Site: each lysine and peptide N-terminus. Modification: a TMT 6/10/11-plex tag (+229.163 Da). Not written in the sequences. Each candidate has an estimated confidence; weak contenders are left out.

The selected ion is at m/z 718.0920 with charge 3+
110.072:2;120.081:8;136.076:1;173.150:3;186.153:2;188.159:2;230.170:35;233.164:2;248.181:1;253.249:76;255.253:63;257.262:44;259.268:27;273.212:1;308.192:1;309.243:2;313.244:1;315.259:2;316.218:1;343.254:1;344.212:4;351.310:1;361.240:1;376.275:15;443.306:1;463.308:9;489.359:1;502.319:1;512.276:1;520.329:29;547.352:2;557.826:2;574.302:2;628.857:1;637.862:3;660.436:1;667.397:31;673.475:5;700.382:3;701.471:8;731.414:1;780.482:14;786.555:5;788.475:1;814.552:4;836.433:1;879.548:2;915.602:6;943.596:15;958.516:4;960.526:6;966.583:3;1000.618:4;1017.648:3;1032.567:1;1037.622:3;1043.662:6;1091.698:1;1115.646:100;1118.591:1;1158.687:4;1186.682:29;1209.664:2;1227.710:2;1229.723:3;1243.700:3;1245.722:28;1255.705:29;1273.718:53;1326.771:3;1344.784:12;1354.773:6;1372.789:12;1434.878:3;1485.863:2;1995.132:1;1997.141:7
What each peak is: 120.081 is Imm-F, 230.170 is cleaved tag, 316.218 is a1, 344.212 is b1, 376.275 is y1, 463.308 is y2, 502.319 is y3-H2O, 520.329 is y3, 667.397 is y4, 673.475 is a2, 701.471 is b2, 780.482 is y5, 786.555 is a3, 814.552 is b3, 879.548 is y6, 915.602 is a4, 943.596 is b4, 966.583 is y7, 1000.618 is b5, 1037.622 is y8, 1115.646 is b6, 1158.687 is a7, 1186.682 is b7, 1209.664 is y10, 1245.722 is a8, 1255.705 is b8-H2O, 1273.718 is b8, 1344.784 is a9, 1354.773 is b9-H2O, 1372.789 is b9, 1485.863 is b10
Candidate peptides: {"NKLEGDASVLFGSK": "firm, 99%"}
Modified residues: only the fixed ones
Elemental formula: C88[13C]12H165N20[15N]3O28
Precursor mass error: +1.6 ppm
Share of listed intensity explained: 62%
Backbone bonds with an ion: 13 of 13
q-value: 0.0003
Neutral mass: 2151.254 Da
Order taken from the database: none

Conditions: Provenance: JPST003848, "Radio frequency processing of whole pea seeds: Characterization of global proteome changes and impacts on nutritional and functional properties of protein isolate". Source species: Lathyrus oleraceus subsp. oleraceus. The sample: material: seed protein isolate. Proteins were cut into peptides with trypsin. Data were collected on Q Exactive.